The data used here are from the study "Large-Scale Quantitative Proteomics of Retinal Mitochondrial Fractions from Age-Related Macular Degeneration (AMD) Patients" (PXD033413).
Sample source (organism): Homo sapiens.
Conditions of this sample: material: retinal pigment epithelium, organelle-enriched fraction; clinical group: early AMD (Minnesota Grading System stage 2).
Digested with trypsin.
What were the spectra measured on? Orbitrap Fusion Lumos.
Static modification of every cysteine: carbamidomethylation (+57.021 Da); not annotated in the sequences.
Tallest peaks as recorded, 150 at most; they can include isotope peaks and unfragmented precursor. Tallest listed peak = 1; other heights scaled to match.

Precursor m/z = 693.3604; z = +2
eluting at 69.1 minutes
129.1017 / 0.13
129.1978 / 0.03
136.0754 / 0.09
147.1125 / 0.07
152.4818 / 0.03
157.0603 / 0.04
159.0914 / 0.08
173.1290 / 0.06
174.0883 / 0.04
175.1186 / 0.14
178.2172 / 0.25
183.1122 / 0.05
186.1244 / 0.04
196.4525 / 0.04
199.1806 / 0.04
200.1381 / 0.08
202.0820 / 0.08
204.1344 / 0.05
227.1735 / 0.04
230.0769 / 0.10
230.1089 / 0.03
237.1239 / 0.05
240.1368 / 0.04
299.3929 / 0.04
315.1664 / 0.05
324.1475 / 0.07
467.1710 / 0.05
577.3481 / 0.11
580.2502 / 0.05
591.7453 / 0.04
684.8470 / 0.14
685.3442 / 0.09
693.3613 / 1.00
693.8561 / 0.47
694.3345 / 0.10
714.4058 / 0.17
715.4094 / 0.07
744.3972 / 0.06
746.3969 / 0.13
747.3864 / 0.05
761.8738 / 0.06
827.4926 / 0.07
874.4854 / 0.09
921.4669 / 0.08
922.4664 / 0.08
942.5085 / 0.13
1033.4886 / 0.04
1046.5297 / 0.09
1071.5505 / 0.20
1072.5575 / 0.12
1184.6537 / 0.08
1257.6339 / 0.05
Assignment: NSIEDIHAFAIR
Match probability: 99%
Precursor error: -2.6 ppm; Explained intensity: 46%; From protein: Protein FAM114A2 (FAM114A2, Q9NRY5); Residues: 369-380; Observed mass: 1384.706 Da; Order not fixed by the main ion series: N1-S2, A8-I11
Matched peaks: prec++ = 693.3613, y9 = 1071.5505, y6 = 714.4058, y1 = 175.1186, prec-NH3++ = 684.8470, y8 = 942.5085, y9 isotope = 1072.5575, y5 = 577.3481, prec-NH3++ isotope = 685.3442, b2 = 202.0820, y10 = 1184.6537, y7 = 827.4926, y6 isotope = 715.4094, b3 = 315.1664, a2 = 174.0883